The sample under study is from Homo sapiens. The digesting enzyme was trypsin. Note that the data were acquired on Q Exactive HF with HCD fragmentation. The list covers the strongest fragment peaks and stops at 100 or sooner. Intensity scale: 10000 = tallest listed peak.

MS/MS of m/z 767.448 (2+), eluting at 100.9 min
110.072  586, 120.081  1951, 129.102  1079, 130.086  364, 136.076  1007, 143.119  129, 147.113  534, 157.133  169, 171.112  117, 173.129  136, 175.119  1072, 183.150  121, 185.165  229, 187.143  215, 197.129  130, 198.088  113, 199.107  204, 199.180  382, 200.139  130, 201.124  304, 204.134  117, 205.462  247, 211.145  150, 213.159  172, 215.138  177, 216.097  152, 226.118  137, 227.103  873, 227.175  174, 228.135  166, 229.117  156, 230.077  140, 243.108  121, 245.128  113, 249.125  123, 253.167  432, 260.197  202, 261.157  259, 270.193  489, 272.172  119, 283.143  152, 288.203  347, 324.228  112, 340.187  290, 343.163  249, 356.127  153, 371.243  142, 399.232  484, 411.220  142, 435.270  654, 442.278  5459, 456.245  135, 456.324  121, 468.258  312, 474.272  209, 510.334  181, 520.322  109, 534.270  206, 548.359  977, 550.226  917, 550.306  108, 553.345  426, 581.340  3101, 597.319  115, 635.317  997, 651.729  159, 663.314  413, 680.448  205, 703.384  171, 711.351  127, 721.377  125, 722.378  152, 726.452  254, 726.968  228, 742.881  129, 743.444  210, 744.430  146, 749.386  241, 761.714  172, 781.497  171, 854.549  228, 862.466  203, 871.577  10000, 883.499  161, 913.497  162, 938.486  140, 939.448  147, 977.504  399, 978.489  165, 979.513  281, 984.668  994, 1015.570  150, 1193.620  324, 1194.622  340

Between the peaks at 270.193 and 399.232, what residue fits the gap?
The gap equals 129.039 and corresponds to glutamate (E), which has a residue mass of 129.043.

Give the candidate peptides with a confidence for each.
LREC(+47.98)LPLIIFLR (prob. 90%)

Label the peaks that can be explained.
871.58,y7
120.08,imm(F)
175.12,y1
635.32,a5
984.67,y8
548.36,y4
550.23,b4
435.27,y3
270.19,b2
399.23,b3
253.17,b2-NH3
663.31,b5
199.18,internal-LI-CO
288.20,y2
854.55,y7-NH3
227.18,internal-LI
211.15,internal-LP
371.24,a3
183.15,internal-LP-CO
324.23,internal-LPL
550.31,b9 2+

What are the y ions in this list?
y1, y2, y3, y4, y7 and y8.

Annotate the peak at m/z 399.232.
Identity of m/z 399.232: b3 - the first 3 residues (LRE), charge 1+.